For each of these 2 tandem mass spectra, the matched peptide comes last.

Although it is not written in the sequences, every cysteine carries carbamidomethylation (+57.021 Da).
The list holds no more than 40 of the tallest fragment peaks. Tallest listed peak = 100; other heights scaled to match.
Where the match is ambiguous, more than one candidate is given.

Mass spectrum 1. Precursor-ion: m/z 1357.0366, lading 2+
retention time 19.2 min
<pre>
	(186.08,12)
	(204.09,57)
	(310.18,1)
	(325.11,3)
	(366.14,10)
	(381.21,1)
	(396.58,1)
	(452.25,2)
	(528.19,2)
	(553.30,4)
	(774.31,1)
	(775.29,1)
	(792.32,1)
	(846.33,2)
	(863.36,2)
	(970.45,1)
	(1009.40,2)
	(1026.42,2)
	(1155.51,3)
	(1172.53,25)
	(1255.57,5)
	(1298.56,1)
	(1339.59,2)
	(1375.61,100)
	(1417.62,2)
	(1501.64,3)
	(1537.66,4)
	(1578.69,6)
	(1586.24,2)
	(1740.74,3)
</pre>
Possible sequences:
* AMSSN[+1540.5285]ETAAYK: 0.90
Mass error: +4.5 ppm
Measured neutral mass: 2712.059 Da
Peak identities:
mz,ion
186.08,ox HexNAc-H2O
204.09,ox HexNAc
310.18,y2
366.14,ox HexHexNAc
381.21,y3
452.25,y4
528.19,ox Hex2HexNAc
553.30,y5
774.31,b8-H2O
775.29,b8-NH3
792.32,b8
846.33,b9-NH3
863.36,b9
970.45,y9
1009.40,b10-NH3
1026.42,b10
1172.53,Y0
1375.61,Y1
1578.69,Y2
1740.74,Y3

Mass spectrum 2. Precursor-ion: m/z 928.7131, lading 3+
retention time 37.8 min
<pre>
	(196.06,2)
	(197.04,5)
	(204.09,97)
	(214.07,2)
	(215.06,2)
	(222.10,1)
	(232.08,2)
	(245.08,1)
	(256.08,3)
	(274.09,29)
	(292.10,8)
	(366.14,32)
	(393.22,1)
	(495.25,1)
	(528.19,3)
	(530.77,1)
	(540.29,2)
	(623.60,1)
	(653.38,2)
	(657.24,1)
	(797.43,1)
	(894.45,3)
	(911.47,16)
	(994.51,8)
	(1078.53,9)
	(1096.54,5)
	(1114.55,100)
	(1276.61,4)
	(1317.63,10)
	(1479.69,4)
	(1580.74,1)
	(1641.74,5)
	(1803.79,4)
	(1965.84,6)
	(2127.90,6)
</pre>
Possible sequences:
* N[+1872.6505]GSLFAFR: 0.90
Mass error: +0.3 ppm
Measured neutral mass: 2783.117 Da
Peak identities:
mz,ion
204.09,ox HexNAc
274.09,ox NeuAc-H2O
292.10,ox NeuAc
366.14,ox HexHexNAc
393.22,y3
528.19,ox Hex2HexNAc
540.29,y4
653.38,y5
657.24,ox HexHexNAcNeuAc
797.43,y7
911.47,Y0
1114.55,Y1
1317.63,Y2
1479.69,Y3
1641.74,Y4
1803.79,Y5

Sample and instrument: The origin of the sample is Homo sapiens. The digest was prepared with trypsin. Precursors were fragmented using HCD; instrument: Q Exactive HF.